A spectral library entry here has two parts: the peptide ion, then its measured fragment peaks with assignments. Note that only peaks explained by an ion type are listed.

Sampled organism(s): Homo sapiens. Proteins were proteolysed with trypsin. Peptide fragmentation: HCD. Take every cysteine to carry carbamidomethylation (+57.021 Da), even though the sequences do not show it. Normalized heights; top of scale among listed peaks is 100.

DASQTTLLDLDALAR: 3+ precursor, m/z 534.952
159.076: 39 [a2+]
169.060: 5 [b2-H2O+]
175.119: 46 [y1+]
187.072: 27 [b2+]
187.143: 10 [int TL-CO]
197.128: 10 [int TL-H2O]
201.123: 41 [int LD-CO]
215.138: 11 [int TL]
216.097: 13 [int SQ]
229.116: 34 [int LD]
246.155: 22 [y2+]
300.155: 5 [int LDA]
359.240: 23 [y3+]
430.276: 71 [y4+]
545.302: 100 [y5+]
586.243: 17 [b6-H2O+]
604.252: 10 [b6+]
658.386: 45 [y6+]
699.325: 15 [b7-H2O+]
717.337: 6 [b7+]
755.406: 5 [y7-H2O+]
773.414: 65 [y7+]
886.498: 23 [y8+]
Estimated probability: 0.90

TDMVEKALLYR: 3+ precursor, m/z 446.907
102.055: 20 [Imm-E]
104.053: 41 [Imm-M]
136.075: 33 [Imm-Y]
175.119: 70 [y1+]
189.087: 53 [a2+]
199.071: 9 [b2-H2O+]
201.123: 24 [int VE-CO]
203.121: 53 [int MV-CO]
217.081: 61 [b2+]
219.079: 20 [int DM-CO]
229.117: 14 [int VE]
231.116: 26 [int MV]
240.134: 43 [int EK-H2O]
247.074: 29 [int DM]
258.143: 10 [int EK]
321.155: 10 [y2-NH3+]
338.181: 36 [y2+]
346.143: 8 [int DMV]
348.121: 12 [b3+]
373.730: 10 [y6-NH3++]
382.244: 23 [y6++]
437.761: 31 [y7-H2O++]
451.266: 59 [y3+]
496.301: 37 [y8++]
561.819: 44 [y9++]
564.349: 48 [y4+]
619.333: 35 [y10++]
635.386: 100 [y5+]
763.479: 54 [y6+]
892.524: 69 [y7+]
991.583: 11 [y8+]
Estimated probability: 0.99

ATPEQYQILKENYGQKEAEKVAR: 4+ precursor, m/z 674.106
101.071: 16 [Imm-Q]
102.055: 6 [Imm-E]
136.076: 21 [Imm-Y]
145.097: 64 [a2+]
173.092: 43 [b2+]
175.119: 13 [y1+]
181.097: 8 [int TP-H2O]
199.107: 42 [int TP]
227.102: 35 [int PE]
258.109: 6 [int EQ]
292.129: 12 [int QY]
345.224: 7 [y3+]
355.161: 36 [int PEQ]
465.774: 11 [y8++]
473.318: 13 [y4+]
518.224: 9 [int PEQY]
535.251: 8 [int KENY]
558.315: 8 [y10++]
602.365: 8 [y5+]
631.083: 59 [y21++++]
631.332: 100 [b16+++]
639.842: 10 [y11++]
646.279: 17 [int PEQYQ]
696.868: 12 [y12++]
723.054: 13 [y18+++]
752.878: 8 [y13-NH3++]
759.369: 15 [int PEQYQI]
761.386: 22 [y13++]
761.885: 23 [y13++ M+1]
765.741: 17 [y19+++]
802.444: 26 [y7+]
808.755: 15 [y20+++]
825.436: 26 [y14++]
841.106: 43 [y21+++]
873.454: 8 [y15-NH3++]
881.975: 22 [y15++]
882.477: 26 [y15++ M+1]
930.538: 14 [y8+]
938.517: 16 [y16++]
994.035: 7 [y17-NH3++]
1002.549: 13 [y17++]
1084.074: 9 [y18++]
1084.582: 16 [y18++ M+1]
1148.101: 6 [y19++]
Estimated probability: 0.99